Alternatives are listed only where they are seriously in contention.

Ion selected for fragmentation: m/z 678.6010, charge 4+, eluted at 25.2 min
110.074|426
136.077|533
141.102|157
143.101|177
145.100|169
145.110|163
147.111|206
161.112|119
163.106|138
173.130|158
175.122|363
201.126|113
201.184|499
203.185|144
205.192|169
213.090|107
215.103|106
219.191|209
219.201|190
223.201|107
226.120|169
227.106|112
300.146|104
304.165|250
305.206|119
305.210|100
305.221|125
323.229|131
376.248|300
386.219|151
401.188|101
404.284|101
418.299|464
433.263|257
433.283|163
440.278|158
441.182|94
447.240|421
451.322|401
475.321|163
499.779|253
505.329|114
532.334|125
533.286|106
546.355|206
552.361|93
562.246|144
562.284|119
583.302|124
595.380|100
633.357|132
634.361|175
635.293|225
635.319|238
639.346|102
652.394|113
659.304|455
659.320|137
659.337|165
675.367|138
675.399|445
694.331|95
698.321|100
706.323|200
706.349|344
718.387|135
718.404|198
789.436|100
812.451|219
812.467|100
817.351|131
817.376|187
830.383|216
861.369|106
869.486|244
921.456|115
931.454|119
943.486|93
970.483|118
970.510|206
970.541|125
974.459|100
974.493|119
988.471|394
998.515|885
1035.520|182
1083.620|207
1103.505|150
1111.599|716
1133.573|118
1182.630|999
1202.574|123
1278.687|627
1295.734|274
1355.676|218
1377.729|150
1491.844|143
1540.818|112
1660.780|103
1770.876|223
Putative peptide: [+304.2054]-AVAEHGELALITVDGPQATTEER
Posterior probability: 99%
Modified residues: an iTRAQ 8-plex tag on the N-terminus; Elemental formula: C109[13C]7H191N32[15N]O41; Calculated mass: 2710.4080 Da; Precursor mass error: -12.2 ppm; Backbone bonds with an ion: 18 of 22; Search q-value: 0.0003; Neutral mass: 2710.375 Da; Order taken from the database: I11-T12, P16-Q17, T19-E21
Annotated peaks: H immonium = 110.074, y1 = 175.122, y2 = 304.165, b1 = 376.248, b2 = 475.321, b3 = 546.355, y5 = 635.293, b4 = 675.399, y6 = 706.349, b5 = 812.451, y7-NH3 = 817.376, b6 = 869.486, y8 = 931.454, y9 = 988.471, b7 = 998.515, a8 = 1083.620, y10 = 1103.505, b8 = 1111.599, b9 = 1182.630, y11 = 1202.574, b10 = 1295.734, b12-H2O = 1491.844

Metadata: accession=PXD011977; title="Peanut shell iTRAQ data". Sample from Arachis hypogaea. Sample conditions: run type: fraction series; material: shell; extract: high-pH reversed-phase peptide fraction; itraq channels: mixed treatment conditions. For digestion, trypsin was used. The instrument used was TripleTOF 5600.